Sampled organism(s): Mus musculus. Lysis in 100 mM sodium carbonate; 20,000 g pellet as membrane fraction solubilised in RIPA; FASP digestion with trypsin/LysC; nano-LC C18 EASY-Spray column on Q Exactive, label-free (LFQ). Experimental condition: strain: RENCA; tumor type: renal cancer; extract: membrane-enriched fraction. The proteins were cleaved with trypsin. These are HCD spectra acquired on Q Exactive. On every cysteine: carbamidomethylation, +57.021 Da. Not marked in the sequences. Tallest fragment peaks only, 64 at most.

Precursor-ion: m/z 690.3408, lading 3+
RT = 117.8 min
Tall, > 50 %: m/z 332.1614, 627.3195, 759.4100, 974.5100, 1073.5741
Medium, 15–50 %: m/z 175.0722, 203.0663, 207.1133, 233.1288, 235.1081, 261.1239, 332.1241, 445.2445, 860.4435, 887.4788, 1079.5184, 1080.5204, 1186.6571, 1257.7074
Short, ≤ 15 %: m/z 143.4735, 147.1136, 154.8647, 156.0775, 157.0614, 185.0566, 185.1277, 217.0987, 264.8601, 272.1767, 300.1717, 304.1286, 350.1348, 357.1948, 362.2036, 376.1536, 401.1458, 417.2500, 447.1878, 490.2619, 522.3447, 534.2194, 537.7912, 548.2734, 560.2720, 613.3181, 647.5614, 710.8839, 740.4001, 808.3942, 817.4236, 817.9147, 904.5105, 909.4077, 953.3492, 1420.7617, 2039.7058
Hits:
1) DSFSDPYAIVSFLHQSQK, very strong
PTMs: none | Precursor error: +5.0 ppm | Intensity explained: 76% | Source protein: Dysferlin (Dysf, Q9ESD7) | Measured neutral mass: 2068.001 Da
Fragment annotation: 147.1136 y1; 362.2036 y3; 490.2619 y4; 627.3195 y5; 740.4001 y6; 887.4788 y7; 974.5100 y8; 1073.5741 y9; 1186.6571 y10; 1257.7074 y11; 1420.7617 y12; 710.8839 y12^2; 759.4100 y13^2; 860.4435 y15^2; 203.0663 b2; 350.1348 b3; 185.0566 b2-18; 332.1241 b3-18; 175.0722 a2; 185.1277 internal AI; 207.1133 internal SF-28; 217.0987 internal SF-18; 233.1288 internal PY-28; 235.1081 internal SF; 261.1239 internal PY; 332.1614 internal PYA; 376.1536 internal DPY; 445.2445 internal PYAI; 447.1878 internal FSDP